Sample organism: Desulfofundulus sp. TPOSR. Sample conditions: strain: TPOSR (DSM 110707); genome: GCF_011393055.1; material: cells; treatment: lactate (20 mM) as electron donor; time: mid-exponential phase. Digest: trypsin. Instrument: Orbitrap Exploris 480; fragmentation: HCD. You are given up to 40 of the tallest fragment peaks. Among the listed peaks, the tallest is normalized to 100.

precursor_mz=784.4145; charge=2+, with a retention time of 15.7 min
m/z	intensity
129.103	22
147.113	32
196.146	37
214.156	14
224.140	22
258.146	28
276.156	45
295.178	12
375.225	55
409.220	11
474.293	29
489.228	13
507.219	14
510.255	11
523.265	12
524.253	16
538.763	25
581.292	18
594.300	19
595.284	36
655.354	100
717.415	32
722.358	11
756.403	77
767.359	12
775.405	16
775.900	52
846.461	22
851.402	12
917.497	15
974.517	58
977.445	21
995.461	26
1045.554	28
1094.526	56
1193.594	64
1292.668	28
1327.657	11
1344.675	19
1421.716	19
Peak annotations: none made
Leading candidate: none found